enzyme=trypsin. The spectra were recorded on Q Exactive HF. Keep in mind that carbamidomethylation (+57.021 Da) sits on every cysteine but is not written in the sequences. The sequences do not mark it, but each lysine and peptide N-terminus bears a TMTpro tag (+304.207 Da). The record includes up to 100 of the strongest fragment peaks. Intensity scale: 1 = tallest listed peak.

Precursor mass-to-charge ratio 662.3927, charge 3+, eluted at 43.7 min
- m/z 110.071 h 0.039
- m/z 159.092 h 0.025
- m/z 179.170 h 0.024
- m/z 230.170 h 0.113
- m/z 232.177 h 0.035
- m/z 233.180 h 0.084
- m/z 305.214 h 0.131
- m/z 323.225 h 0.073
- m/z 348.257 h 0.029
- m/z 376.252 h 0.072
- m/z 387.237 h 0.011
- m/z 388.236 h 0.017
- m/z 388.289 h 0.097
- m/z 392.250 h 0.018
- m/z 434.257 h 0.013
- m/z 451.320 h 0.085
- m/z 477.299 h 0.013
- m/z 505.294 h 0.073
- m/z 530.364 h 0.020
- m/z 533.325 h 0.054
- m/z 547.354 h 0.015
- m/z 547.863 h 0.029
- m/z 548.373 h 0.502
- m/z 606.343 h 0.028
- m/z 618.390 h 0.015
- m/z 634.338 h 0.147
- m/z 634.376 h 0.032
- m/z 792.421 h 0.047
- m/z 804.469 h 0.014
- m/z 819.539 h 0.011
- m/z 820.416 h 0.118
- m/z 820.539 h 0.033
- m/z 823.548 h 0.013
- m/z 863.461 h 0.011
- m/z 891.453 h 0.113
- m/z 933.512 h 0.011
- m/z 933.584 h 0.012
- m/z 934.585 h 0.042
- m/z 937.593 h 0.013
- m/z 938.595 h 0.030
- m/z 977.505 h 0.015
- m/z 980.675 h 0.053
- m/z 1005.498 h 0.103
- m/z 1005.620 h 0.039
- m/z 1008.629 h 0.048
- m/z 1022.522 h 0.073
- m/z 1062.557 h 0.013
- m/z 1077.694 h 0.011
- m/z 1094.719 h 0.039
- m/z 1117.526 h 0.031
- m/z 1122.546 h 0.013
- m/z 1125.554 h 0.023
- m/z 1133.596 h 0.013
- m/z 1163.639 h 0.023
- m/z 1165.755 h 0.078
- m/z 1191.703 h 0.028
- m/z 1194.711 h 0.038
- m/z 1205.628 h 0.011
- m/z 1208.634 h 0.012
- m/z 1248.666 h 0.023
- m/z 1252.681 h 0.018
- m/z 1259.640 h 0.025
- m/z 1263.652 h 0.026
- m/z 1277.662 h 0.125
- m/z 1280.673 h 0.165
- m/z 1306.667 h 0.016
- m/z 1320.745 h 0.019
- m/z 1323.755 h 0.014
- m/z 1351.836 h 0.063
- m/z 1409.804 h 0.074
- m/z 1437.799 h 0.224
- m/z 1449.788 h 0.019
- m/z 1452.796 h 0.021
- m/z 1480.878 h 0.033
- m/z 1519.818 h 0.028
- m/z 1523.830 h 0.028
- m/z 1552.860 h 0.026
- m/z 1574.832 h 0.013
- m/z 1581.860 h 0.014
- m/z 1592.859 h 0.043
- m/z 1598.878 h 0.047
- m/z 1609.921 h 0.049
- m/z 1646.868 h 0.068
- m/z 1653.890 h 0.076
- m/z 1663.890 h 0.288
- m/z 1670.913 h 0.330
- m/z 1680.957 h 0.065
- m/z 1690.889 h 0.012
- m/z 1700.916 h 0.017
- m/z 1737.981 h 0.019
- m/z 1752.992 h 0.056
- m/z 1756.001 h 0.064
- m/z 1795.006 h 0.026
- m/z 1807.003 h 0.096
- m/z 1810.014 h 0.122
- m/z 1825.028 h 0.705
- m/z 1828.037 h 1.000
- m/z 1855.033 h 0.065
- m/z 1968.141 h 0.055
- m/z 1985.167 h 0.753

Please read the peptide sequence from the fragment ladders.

The neutral mass calculated from the precursor m/z 662.3927 and charge 3+ is 1984.156 Da.

y-ion ladder, read starting at the C-terminus, from H2O plus a proton (19.018):
y1 451.320: +432.302 = K(+304.21)
y2 548.373: +97.053 = P
y3 980.675: +432.302 = K(+304.21)
y4 1094.719: +114.044 = N
y5 1165.755: +71.036 = A
y6 1351.836: +186.081 = W
y7 1480.878: +129.042 = E
y8 1609.921: +129.043 = E
From the final y ion to the whole peptide (MH+): 375.24 = A with the terminal +304.21

b ions read from the N-terminal end; the starting point is a proton (1.007):
b1 376.252: +375.245 = A with the terminal +304.21
b2 505.294: +129.042 = E
b3 634.338: +129.044 = E
b4 820.416: +186.078 = W
b5 891.453: +71.037 = A
b6 1005.498: +114.045 = N
b7 1437.799: +432.301 = K(+304.21)
From the last b ion up to MH+ less water: 529.35 = a gap consistent with K(+304.21) + P

The spectrum matches AEEWANKPK, whose calculated mass is 1984.156 Da.

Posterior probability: 99%
Matched peaks: prec at 1985.167 | y2 at 548.373 | b7 at 1437.799 | b3 at 634.338 | intact tag at 305.214 | b4 at 820.416 | b5 at 891.453 | b6 at 1005.498 | y1 at 451.320 | y5 at 1165.755 | a7 at 1409.804 | b2 at 505.294 | b1 at 376.252 | y6 at 1351.836 | y3 at 980.675 | y8 at 1609.921 | a4 at 792.421 | y4 at 1094.719 | y7 at 1480.878 | y4++ at 547.863 | a1 at 348.257 | a3 at 606.343 | immonium W at 159.092 | y2-H2O at 530.364 | a6 at 977.505 | ANK internal at 618.390 | WANK internal at 804.469 | a2 at 477.299 | y4-NH3 at 1077.694 | a5 at 863.461